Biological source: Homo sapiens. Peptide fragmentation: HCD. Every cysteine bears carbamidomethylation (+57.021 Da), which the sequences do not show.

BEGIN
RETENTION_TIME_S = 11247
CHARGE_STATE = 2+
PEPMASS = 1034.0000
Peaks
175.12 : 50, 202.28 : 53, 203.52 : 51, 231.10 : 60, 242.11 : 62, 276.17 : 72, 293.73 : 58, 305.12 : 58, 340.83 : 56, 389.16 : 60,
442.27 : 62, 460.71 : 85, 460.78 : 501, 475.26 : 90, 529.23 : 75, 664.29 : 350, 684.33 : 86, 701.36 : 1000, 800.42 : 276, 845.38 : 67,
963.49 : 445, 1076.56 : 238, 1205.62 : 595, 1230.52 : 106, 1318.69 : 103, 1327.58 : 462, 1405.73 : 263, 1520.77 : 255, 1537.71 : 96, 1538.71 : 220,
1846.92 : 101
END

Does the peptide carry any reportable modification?
Negative.

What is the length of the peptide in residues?
19 amino acid residues.

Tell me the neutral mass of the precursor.
Applying (m/z − 1.00728) × 2 yields 2065.985 Da.

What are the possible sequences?
SATESADSIEIYVPEAQTR (prob. 0.99)

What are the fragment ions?
175.12 -> y1 | 231.10 -> internal TE | 242.11 -> b3-H2O | 276.17 -> y2 | 389.16 -> b4 | 475.26 -> y4 | 529.23 -> b6-H2O | 684.33 -> y6-NH3 | 701.36 -> y6 | 800.42 -> y7 | 963.49 -> y8 | 1076.56 -> y9 | 1205.62 -> y10 | 1318.69 -> y11 | 1405.73 -> y12 | 1520.77 -> y13

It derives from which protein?
Disks large-associated protein 4 (DLGAP4, Q9Y2H0), residues 973 to 991.